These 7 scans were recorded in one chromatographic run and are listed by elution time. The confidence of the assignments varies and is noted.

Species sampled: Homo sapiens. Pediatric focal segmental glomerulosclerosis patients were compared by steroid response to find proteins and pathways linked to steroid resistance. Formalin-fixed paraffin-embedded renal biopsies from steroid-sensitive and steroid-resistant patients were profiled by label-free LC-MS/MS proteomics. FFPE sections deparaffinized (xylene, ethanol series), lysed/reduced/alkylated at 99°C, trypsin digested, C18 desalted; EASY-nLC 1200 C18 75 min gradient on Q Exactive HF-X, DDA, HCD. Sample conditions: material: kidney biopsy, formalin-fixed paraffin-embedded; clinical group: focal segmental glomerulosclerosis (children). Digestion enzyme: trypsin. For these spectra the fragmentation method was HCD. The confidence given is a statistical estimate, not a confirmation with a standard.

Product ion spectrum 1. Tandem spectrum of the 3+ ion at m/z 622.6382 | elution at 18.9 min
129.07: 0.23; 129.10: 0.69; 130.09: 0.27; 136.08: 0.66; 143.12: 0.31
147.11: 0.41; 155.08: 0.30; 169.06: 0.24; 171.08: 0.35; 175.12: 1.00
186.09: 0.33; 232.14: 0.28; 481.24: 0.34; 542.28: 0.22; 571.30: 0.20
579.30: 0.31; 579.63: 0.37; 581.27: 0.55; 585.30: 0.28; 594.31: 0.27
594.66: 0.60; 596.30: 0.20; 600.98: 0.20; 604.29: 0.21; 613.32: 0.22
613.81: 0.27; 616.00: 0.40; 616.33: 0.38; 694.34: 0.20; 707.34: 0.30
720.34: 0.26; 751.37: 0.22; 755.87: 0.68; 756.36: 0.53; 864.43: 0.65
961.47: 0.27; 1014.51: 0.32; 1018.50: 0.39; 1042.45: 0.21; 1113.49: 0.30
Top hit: GQP[Oxidation]GPP[Oxidation]GPQGPP[Oxidation]GIGYEGR [medium, 70%]; else anything else [very low, 30%]
Identified fragments: imm Y at 136.08, GP internal at 155.08, b2-NH3 at 169.06, P[Oxidation]G internal at 171.08, y1 at 175.12, b2 at 186.09, y2 at 232.14, y9^2+ at 481.24, y5 at 581.27, y12-H2O^2+ at 613.32, y12-H2O^2+ M+1 at 613.81, y6 at 694.34, y14^2+ at 707.34, b8 at 720.34, y7 at 751.37, y15^2+ at 755.87, y8 at 864.43, y9 at 961.47, y10 at 1018.50

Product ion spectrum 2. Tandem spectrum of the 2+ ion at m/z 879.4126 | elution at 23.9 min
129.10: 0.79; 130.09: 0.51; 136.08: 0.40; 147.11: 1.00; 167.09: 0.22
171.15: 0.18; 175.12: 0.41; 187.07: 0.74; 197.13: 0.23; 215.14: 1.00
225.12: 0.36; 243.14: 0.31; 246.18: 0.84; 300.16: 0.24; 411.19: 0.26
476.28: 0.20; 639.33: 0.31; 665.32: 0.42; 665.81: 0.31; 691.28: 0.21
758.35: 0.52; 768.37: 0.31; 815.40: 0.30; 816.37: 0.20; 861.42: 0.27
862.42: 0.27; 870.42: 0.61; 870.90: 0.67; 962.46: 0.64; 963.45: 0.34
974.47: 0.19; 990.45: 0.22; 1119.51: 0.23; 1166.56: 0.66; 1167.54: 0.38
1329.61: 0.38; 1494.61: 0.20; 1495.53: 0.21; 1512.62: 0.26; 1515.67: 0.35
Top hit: ELGEYGFH[Carbamidomethyl]EYTEVK [medium, 75%]; else anything else [very low, 25%]
Identified fragments: y1-H2O at 129.10, y1-NH3 at 130.09, imm Y at 136.08, y1 at 147.11, GE internal at 187.07, a2 at 215.14, b2-H2O at 225.12, b2 at 243.14, y2 at 246.18, b3 at 300.16, b4-H2O at 411.19, y4 at 476.28, y5 at 639.33, y10^2+ at 665.32, y12^2+ at 758.35, y6 at 768.37, prec-H2O^2+ at 870.42, prec-NH3^2+ at 870.90, y7 at 962.46, b8 at 990.45, y9 at 1166.56, y10 at 1329.61, b12-H2O at 1494.61, b12 at 1512.62, y12 at 1515.67

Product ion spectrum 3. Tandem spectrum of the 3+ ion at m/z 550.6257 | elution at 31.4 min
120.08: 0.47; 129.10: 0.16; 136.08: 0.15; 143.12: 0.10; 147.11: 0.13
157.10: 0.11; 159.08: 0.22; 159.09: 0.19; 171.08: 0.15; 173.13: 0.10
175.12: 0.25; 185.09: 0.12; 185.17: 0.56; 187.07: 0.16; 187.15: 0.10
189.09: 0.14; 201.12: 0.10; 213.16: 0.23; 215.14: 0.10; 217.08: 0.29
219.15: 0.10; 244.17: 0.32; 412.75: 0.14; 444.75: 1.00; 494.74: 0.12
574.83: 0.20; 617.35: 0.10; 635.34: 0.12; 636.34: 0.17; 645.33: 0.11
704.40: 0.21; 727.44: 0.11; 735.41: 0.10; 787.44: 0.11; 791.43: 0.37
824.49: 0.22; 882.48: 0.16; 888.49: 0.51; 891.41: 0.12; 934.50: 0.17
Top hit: DADSITLFDVQQK[Methyl]R [very low, 30%]; else DADSITLFD[Methyl]VQQKR [very low, 5%]; else anything else [medium, 65%]
Identified fragments for the leading candidate: imm F at 120.08, a2 at 159.08, y1 at 175.12, b2 at 187.07, y9^2+ at 574.83, y6 at 787.44, y7 at 934.50

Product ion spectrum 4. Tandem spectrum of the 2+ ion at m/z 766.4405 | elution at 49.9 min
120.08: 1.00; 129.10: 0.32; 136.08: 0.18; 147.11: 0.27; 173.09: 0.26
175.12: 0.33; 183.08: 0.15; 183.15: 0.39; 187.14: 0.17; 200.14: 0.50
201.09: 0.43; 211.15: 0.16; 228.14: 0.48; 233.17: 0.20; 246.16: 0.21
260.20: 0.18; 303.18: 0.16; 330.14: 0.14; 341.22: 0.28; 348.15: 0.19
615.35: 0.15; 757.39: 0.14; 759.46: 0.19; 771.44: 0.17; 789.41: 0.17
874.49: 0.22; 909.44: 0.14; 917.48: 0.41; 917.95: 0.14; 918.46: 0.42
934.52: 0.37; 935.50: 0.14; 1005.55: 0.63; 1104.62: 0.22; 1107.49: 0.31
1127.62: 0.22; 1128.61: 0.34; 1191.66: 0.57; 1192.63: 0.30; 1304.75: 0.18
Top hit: NLLSVAYK[Formyl]NVVGAR [fairly high, 90%]
Calculated monoisotopic mass: 1530.8518 Da | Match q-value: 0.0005
Identified fragments: imm Y at 136.08, y1 at 175.12, a2 at 200.14, b2 at 228.14, y2 at 246.16, b3 at 341.22, y6 at 615.35, y7 at 771.44, y8-NH3 at 917.48, y8 at 934.52, y9 at 1005.55, y10 at 1104.62, y11 at 1191.66, y12 at 1304.75

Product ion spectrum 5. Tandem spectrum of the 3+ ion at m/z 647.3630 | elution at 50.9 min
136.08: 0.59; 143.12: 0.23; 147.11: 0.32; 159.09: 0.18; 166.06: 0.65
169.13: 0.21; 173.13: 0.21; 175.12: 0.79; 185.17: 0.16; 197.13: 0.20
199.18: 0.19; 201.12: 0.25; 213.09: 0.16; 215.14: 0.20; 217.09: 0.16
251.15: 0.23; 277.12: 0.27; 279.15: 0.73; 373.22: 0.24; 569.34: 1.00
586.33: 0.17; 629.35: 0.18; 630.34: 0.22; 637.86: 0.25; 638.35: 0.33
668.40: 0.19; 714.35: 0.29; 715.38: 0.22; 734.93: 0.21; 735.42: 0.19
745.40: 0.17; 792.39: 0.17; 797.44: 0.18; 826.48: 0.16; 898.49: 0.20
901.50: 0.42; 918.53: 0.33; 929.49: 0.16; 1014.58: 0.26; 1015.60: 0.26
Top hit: LQ[Deamidated]QAVM[Oxidation]LGALTEVPVPTR [very low, 35%]; else LQQ[Deamidated]AVM[Oxidation]LGALTEVPVPTR [very low, 15%]; else anything else [low, 50%]
Identified fragments for the leading candidate: y1 at 175.12, a2 at 215.14, y3 at 373.22, y5 at 569.34, y6 at 668.40, y7 at 797.44, y8 at 898.49, b9 at 929.49

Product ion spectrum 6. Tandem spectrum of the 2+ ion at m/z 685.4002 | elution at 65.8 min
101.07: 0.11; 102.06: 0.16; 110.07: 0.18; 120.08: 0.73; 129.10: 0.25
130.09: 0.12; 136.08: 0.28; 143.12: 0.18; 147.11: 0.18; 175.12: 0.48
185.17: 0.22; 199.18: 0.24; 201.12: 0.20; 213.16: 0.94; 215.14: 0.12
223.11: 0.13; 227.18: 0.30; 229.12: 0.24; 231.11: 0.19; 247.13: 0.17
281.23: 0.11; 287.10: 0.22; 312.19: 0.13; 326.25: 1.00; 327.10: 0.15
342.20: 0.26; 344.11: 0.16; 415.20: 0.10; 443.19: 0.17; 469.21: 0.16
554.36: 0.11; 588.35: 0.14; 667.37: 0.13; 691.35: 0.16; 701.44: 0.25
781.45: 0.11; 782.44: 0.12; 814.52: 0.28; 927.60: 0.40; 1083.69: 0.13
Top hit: [Carbamidomethyl]-NDGVLLLQALTR [low, 40%]; else ND[Carbamidomethyl]GVLLLQALTR [very low, 30%]; else anything else [very low, 30%]
Identified fragments for the leading candidate: imm Q at 101.07, y1 at 175.12, b2 at 287.10, VLL internal at 326.25, b3-NH3 at 327.10, b4 at 443.19, y5 at 588.35, y6 at 701.44, b7 at 782.44, y7 at 814.52, y8 at 927.60, y10 at 1083.69

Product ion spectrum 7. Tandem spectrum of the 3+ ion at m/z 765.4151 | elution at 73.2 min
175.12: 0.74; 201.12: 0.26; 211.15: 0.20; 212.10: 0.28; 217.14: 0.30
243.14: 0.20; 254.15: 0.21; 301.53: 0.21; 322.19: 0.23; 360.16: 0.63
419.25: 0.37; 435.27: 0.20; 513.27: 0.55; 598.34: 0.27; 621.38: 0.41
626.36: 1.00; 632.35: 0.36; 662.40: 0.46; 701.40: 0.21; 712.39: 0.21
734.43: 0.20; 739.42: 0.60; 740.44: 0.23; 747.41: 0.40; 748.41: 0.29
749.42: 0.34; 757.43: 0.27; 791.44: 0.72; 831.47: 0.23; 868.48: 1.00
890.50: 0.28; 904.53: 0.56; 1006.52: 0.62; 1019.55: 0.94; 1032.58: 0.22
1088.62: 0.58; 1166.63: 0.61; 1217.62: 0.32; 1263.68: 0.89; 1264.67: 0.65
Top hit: [Carbamidomethyl]-VPTTGIIEYPFDLENIIFR [medium, 65%]; else anything else [very low, 35%]
Identified fragments: y1 at 175.12, b2 at 254.15, y2 at 322.19, PFD internal at 360.16, y3 at 435.27, b5 at 513.27, b6 at 626.36, y10^2+ at 632.35, y5 at 662.40, y6 at 791.44, b8 at 868.48, y7 at 904.53, y8 at 1019.55, y9 at 1166.63, y10 at 1263.68